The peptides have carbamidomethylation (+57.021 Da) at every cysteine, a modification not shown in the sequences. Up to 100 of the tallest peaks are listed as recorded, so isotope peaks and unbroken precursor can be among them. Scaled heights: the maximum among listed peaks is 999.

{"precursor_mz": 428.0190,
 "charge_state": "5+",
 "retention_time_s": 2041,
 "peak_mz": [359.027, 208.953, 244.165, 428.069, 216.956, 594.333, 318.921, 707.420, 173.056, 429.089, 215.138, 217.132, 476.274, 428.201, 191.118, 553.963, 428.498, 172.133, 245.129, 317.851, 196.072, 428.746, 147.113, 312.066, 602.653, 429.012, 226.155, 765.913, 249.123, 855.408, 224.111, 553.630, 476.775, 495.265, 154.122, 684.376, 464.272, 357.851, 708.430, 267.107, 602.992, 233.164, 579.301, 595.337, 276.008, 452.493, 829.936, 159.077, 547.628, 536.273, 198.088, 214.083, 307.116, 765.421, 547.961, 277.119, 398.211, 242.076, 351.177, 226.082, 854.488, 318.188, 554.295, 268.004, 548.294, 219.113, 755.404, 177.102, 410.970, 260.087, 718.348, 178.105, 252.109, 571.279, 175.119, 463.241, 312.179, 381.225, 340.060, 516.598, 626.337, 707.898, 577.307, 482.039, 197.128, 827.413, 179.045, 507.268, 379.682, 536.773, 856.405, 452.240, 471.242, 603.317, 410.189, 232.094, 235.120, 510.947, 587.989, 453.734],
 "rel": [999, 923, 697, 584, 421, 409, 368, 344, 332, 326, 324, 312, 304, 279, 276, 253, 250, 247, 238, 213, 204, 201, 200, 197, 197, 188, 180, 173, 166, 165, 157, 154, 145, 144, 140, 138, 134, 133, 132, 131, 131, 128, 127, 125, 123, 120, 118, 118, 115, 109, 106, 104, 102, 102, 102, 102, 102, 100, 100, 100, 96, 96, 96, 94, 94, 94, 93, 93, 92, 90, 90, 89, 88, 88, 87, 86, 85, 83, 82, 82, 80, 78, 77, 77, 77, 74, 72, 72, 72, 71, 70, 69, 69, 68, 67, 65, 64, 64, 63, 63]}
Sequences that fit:
  DGSAFEDGLRHPFIVNHPK (99%)
Mods: none
Theoretical neutral mass: 2135.0548 Da
Share of listed intensity explained: 33%
Bonds covered: 13 of 18
Protein match: Double-stranded RNA-specific adenosine deaminase (ADAR, P55265)
Position in protein: 1087-1105
Fragment annotation:
ion	m/z
y1	147.113
y2	244.165
y3	381.225
y3²⁺	191.118
y4	495.265
y5	594.333
y6	707.420
y7	854.488
y8²⁺	476.274
y8³⁺	317.851
y13²⁺	765.421
y14²⁺	829.936
y14³⁺	553.630
y15³⁺	602.653
y16³⁺	626.337
b2	173.056
b3	260.087
y2-H2O	226.155
y5-NH3	577.307
b3-H2O	242.076
a3	232.094
VNH internal	351.177
GLRH internal	464.272
y8³⁺ 13C	318.188
y8²⁺ 13C	476.775
y14³⁺ 13C	553.963
y14³⁺ 13C2	554.295
y5 13C	595.337
y15³⁺ 13C	602.992
y6 13C	708.430

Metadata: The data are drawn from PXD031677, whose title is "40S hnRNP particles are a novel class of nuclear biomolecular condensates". The sample under study is from Homo sapiens. Proteins were cut into peptides with trypsin.